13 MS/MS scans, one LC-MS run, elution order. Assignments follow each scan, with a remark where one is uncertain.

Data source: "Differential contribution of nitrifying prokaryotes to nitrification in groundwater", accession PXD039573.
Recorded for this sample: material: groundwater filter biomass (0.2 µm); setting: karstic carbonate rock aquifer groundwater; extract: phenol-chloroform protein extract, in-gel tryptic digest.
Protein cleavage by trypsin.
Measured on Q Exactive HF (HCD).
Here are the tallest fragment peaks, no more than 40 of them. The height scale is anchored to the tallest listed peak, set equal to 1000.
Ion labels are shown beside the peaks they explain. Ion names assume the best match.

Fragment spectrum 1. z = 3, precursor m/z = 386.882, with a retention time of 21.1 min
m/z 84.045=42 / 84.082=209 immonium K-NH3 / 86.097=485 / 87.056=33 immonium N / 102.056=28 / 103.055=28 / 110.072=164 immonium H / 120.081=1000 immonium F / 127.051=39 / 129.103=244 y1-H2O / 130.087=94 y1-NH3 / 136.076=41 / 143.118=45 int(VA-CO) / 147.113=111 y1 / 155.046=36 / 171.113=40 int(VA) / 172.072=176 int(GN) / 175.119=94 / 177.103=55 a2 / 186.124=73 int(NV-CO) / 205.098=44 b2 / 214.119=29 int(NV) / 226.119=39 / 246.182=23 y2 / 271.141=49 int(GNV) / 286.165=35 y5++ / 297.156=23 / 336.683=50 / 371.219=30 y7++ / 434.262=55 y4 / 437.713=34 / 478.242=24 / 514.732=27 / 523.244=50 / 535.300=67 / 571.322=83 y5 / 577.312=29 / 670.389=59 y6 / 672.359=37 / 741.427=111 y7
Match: FGNVAVHSTVK
Chance of being right: 0.99
Modified residues: none
Molecular formula: C52H83N15O15
Order not fixed by the main ion series: F1-G2, N3-V4, S8-T9

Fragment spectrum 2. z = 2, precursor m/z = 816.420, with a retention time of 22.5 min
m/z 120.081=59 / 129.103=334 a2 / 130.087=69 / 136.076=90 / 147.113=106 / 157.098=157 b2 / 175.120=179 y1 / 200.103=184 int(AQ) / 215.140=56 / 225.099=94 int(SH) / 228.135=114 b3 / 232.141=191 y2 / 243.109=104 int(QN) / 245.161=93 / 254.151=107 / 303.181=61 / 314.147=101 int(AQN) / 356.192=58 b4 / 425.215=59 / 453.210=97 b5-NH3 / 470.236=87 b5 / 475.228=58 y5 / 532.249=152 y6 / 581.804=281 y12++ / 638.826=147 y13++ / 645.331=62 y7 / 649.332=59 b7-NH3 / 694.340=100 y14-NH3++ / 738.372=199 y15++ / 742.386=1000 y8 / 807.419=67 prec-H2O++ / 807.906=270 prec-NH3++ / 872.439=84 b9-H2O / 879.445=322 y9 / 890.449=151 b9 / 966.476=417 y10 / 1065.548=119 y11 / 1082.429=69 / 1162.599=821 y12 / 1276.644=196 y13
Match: GVAQNPVSHPLGGGEGR
Chance of being right: 0.99
Modified residues: none
Molecular formula: C68H110N24O23
Order not fixed by the main ion series: G1-V2, G13-E15

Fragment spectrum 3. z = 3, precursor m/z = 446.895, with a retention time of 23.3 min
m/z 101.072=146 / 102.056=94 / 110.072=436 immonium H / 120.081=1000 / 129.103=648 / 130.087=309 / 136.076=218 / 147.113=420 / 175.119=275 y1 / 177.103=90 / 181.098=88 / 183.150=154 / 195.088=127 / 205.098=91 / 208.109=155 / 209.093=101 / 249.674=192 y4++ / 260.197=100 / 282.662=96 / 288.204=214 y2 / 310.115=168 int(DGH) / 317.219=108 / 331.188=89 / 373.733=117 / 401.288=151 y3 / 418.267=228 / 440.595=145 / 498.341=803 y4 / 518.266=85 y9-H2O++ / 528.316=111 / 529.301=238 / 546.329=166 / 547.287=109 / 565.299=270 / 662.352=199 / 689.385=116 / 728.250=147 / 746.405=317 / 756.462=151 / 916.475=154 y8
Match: IDGHTDSDPIIR
Chance of being right: 0.90
Modified residues: none
Molecular formula: C56H91N17O21
Order not fixed by the main ion series: I1-H4, T5-D8

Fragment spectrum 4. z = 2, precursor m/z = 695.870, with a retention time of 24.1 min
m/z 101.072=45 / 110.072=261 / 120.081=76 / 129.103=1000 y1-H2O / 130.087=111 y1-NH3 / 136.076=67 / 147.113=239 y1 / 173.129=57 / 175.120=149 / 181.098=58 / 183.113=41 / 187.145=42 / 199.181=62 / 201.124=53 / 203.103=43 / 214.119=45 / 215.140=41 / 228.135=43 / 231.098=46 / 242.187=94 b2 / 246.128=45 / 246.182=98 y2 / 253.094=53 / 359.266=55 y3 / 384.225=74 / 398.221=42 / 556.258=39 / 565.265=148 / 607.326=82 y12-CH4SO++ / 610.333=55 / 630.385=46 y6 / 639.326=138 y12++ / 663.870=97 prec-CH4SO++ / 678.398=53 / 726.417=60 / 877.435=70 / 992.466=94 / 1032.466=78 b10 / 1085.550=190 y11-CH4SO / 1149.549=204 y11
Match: LKGDEAM(+15.99)GVDIVK
Chance of being right: 0.99
Modified residues: oxidation on M7
Molecular formula: C59H103N15O21S
Order not fixed by the main ion series: G3-M7, G8-D10

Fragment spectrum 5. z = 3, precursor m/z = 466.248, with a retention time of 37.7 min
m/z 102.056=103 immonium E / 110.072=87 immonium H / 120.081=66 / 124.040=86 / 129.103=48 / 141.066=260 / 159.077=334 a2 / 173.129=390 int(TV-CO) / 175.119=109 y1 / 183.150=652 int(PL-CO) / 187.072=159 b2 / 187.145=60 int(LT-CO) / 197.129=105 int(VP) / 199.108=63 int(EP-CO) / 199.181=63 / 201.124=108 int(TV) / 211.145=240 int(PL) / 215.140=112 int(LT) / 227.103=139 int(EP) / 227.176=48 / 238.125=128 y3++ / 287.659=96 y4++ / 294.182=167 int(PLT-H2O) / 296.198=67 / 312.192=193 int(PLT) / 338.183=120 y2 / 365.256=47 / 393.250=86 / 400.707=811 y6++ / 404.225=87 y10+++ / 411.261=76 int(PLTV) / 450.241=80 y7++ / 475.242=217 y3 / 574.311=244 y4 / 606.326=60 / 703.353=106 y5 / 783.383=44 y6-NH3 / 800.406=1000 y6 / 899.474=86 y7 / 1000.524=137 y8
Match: GEPLTVPEVHYR
Chance of being right: 0.99
Modified residues: none
Molecular formula: C63H97N17O19
Order not fixed by the main ion series: G1-E2, P3-L4

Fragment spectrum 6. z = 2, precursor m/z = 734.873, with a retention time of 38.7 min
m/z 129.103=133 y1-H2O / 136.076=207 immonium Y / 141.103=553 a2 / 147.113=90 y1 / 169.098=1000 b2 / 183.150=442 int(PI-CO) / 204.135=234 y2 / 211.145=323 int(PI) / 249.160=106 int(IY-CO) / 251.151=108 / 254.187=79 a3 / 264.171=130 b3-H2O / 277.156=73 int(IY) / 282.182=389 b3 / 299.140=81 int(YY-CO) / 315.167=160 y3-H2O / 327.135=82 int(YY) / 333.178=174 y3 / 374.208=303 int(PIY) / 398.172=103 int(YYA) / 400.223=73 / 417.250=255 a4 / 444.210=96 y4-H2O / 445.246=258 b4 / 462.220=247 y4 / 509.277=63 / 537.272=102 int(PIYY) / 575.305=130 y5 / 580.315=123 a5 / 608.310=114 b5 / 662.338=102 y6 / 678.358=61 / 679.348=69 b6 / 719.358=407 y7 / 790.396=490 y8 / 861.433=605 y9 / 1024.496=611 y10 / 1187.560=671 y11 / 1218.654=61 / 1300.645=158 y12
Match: APIYYAAGSIEEGK
Chance of being right: 0.99
Modified residues: none
Molecular formula: C67H101N15O22
Order not fixed by the main ion series: A1-P2

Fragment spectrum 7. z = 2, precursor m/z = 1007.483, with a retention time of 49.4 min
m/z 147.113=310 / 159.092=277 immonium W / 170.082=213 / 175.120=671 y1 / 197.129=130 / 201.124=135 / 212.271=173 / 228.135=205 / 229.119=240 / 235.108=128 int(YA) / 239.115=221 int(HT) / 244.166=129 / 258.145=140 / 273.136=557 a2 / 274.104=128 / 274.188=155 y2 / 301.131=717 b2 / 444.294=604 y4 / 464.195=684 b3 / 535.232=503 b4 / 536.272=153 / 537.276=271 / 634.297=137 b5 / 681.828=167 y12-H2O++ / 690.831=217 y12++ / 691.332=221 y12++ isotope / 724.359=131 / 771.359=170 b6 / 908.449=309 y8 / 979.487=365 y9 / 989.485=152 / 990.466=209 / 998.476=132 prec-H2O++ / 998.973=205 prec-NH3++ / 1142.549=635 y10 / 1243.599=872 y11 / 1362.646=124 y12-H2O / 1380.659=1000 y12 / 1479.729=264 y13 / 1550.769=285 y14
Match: NWYAVHTYAGYEDAVVR
Chance of being right: 0.99
Modified residues: none
Molecular formula: C93H128N24O27
Order not fixed by the main ion series: N1-W2, G10-D13, A14-V15

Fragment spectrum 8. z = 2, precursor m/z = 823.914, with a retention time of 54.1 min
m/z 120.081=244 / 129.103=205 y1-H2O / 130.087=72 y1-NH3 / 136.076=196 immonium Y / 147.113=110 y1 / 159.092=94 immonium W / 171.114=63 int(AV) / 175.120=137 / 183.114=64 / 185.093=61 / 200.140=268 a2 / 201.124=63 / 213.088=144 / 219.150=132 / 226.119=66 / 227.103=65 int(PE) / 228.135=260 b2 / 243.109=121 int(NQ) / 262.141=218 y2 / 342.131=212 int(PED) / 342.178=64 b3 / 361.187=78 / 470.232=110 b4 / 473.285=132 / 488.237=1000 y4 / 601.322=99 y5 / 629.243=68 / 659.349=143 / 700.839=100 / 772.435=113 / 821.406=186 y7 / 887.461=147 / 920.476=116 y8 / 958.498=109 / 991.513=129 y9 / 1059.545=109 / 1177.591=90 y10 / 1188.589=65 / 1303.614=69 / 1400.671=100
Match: NLNQWAVGYIPEDK
Chance of being right: 0.99
Modified residues: none
Molecular formula: C75H111N19O23
Order not fixed by the main ion series: N1-L2, G8-Y9, P11-E12

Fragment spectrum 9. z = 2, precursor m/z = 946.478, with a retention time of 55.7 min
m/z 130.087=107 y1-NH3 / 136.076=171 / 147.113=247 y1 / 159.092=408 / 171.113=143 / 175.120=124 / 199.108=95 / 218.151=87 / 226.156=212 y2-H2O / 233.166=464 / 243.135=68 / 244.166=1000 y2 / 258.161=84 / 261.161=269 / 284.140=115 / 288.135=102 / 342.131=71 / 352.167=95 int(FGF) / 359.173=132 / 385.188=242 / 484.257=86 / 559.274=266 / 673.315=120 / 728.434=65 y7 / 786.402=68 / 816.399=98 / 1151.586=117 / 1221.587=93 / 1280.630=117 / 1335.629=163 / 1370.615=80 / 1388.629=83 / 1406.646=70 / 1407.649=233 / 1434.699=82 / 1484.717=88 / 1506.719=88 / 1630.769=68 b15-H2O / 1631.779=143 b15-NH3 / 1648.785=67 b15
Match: FVFGFEADNHGINTVPK
Chance of being right: 0.60

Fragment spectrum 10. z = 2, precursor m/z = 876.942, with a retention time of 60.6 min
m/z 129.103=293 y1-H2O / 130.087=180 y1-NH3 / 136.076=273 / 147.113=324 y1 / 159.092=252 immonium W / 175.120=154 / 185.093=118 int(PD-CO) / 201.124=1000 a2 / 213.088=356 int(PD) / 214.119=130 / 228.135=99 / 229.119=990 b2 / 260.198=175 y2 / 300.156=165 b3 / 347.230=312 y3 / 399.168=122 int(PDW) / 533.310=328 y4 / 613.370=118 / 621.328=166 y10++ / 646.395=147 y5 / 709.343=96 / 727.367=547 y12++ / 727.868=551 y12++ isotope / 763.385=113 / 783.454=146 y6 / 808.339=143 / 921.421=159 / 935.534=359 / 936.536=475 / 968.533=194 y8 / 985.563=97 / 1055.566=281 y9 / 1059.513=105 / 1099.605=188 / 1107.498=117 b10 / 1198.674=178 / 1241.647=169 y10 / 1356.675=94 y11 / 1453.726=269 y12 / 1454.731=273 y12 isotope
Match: DLAPDWSGQHIWSLK
Chance of being right: 0.99
Modified residues: none
Molecular formula: C81H117N21O23
Order not fixed by the main ion series: D1-L2, G8-Q9

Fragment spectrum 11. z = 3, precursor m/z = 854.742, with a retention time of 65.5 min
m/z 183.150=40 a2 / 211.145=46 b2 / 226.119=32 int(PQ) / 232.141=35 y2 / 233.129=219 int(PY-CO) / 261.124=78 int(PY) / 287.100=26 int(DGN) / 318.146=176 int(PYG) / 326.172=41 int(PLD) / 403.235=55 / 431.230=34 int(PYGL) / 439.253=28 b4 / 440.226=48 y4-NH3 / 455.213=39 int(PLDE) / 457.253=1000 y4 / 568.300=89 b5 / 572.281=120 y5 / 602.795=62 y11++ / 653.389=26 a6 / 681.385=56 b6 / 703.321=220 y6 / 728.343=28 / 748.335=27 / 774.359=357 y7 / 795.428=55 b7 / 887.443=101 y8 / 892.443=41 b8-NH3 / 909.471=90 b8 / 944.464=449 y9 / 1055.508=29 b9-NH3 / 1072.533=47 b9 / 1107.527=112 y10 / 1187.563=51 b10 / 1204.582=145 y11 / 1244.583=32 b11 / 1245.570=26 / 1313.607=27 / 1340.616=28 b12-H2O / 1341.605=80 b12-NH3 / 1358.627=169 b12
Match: LPLDELNNYDGNPYGLAMDPQGR
Chance of being right: 0.98
Modified residues: none
Molecular formula: C111H168N30O38S
Order not fixed by the main ion series: L1-P2, L3-D4, P20-Q21, G22-R23

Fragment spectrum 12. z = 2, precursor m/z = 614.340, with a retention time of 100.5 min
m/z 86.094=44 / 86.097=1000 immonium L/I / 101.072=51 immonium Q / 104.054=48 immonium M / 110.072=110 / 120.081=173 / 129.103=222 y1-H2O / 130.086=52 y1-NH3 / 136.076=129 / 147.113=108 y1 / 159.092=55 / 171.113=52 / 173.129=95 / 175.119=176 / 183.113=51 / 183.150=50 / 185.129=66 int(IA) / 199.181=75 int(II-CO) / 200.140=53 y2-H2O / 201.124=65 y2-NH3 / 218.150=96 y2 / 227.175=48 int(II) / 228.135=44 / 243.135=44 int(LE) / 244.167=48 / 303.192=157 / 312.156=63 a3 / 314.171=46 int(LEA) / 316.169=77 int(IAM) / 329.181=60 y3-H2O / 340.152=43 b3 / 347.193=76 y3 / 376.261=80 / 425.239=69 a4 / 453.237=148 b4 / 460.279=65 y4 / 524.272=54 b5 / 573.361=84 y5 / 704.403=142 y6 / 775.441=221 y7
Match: (-17.03)-QDIIAMLLEAK
Chance of being right: 0.99
Modified residues: cyclisation to pyroglutamate on the N-terminus
Molecular formula: C55H94N12O17S
Order not fixed by the main ion series: Q1-I3

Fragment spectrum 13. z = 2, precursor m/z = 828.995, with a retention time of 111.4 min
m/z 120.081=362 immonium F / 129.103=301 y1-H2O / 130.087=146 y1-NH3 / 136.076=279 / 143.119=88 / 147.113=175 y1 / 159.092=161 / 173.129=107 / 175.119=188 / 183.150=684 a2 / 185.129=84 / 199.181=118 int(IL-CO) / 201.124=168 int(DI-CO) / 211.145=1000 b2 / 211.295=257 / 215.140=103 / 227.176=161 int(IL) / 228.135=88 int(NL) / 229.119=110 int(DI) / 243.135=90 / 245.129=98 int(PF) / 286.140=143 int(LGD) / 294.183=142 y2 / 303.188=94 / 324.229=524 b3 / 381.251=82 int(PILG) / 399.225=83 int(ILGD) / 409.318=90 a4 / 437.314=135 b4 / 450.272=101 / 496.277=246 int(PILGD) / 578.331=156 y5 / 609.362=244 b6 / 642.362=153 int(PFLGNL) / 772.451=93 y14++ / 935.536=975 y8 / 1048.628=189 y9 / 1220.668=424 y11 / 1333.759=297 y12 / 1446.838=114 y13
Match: IPILGDIPFLGNLFK
Chance of being right: 0.99
Modified residues: none
Molecular formula: C82H129N17O19
Order not fixed by the main ion series: G5-D6, P8-L10, G11-L13